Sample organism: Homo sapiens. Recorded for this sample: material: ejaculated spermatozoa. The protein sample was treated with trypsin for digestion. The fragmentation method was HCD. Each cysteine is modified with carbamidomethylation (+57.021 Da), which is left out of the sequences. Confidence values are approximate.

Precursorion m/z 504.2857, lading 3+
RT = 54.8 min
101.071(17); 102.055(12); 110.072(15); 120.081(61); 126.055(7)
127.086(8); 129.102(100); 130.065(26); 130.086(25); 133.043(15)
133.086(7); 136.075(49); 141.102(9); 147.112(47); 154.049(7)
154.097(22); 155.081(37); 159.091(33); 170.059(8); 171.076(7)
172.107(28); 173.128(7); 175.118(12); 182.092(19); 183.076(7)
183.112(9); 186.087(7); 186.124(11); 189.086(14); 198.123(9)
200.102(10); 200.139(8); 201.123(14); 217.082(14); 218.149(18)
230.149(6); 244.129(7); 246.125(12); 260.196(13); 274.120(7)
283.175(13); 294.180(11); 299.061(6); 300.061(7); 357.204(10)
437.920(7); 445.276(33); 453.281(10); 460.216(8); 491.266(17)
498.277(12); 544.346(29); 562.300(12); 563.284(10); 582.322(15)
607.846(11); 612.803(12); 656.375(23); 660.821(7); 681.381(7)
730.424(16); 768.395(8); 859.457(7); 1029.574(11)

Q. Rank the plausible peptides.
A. QAPGKGLEWVANIK (high)

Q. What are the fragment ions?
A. y1-18 129.102, y1 147.112, imm. W 159.091, y4 445.276, y5 544.346, a2 172.107, y1-17 130.086, y12^2+ 656.375, b2-18 182.092, a1 101.071, y6 730.424, internal-PGKGLE 582.322, y2 260.196, internal-PGK 283.175, imm. E 102.055, parent-18^3+ 498.277, y11^2+ 607.846, y9 1029.574, internal-PGKGL 453.281, b2 200.102, y6-17^2+ 357.204, y12^3+ 437.920, b2-17 183.076, y7 859.457